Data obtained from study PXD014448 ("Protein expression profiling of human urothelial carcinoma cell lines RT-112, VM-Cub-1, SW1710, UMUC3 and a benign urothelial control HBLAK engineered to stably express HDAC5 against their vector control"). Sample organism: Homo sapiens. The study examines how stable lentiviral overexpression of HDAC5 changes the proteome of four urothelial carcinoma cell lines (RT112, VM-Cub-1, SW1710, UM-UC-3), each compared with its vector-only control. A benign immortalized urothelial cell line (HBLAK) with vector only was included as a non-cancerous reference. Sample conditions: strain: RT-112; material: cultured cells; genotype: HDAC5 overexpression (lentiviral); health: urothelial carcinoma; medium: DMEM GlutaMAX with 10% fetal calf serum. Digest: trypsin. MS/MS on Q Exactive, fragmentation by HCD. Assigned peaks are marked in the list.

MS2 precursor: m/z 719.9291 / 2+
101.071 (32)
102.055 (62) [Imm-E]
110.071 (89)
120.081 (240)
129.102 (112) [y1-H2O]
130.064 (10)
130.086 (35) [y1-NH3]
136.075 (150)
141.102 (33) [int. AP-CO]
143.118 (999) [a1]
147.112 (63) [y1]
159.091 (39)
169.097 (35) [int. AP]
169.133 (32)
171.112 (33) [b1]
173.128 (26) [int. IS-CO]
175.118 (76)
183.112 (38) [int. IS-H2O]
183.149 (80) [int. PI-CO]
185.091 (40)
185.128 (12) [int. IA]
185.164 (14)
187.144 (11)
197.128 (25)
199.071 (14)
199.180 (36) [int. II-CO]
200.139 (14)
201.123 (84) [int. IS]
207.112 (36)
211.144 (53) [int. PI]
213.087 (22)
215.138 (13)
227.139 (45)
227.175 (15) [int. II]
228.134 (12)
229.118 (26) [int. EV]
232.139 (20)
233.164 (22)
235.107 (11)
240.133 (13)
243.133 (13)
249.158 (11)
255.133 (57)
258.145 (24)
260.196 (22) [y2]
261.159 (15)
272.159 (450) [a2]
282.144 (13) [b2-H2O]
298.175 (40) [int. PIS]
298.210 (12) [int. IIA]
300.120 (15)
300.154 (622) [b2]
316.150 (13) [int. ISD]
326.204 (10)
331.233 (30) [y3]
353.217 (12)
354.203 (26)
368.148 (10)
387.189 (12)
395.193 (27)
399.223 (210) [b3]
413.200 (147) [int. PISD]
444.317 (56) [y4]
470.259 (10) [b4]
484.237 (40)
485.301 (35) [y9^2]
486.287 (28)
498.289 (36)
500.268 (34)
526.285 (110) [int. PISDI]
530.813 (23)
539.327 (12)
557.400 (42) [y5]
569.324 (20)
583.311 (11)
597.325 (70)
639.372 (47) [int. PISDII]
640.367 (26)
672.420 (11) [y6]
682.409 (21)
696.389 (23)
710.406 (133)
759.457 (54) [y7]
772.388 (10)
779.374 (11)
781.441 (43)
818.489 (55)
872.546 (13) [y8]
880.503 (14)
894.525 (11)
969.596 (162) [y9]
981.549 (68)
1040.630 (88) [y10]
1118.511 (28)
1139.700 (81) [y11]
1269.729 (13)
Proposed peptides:
1) [Carbamidomethyl]-LEVAPISDIIAIK, highly likely
Molecular formula: C66H115N15O20
Theoretical neutral mass: 1437.8443 Da
Bonds covered: 12 of 12
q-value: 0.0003
Neutral mass: 1437.844 Da
Order not shown by the fragments: none